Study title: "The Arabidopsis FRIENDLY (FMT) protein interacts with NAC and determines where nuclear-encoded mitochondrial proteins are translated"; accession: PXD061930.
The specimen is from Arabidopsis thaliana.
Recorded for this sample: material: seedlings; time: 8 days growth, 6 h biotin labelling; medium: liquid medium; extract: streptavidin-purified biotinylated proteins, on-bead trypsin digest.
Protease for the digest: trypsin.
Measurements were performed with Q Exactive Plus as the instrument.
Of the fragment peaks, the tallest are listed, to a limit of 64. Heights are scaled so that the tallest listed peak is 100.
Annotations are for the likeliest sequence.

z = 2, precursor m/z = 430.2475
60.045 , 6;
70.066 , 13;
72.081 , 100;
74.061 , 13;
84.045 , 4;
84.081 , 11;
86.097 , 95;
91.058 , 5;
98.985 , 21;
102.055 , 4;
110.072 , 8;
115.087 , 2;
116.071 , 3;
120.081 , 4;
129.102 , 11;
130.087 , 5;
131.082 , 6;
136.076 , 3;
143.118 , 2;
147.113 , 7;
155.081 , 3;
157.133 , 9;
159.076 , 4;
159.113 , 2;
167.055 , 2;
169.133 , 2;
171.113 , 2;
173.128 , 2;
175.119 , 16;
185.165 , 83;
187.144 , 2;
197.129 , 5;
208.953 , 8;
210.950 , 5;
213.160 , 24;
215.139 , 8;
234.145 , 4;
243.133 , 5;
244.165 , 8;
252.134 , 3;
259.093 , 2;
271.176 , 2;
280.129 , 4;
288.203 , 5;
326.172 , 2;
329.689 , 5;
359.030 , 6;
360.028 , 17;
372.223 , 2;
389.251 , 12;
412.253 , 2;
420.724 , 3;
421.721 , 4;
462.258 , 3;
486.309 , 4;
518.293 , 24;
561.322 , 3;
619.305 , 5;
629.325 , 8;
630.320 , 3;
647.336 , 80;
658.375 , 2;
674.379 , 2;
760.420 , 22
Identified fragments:
175.119	y1
288.203	y2
389.251	y3
518.293	y4
647.336	y5
760.420	y6
213.160	b2
271.176	y2-NH3
372.223	y3-NH3
629.325	y5-H2O
185.165	a2
187.144	int. TL-CO
197.129	int. TL-H2O
215.139	int. TL
243.133	int. LE
259.093	int. EE
72.081	immonium V
74.061	immonium T
84.045	immonium E-H2O
86.097	immonium L/I
102.055	immonium E
Proposed peptide: VLEETLR
Confidence in the match: very high
Chemical formula: C37H66N10O13 | Precursor error: -0.7 ppm | Cleavages seen: 6 of 6 | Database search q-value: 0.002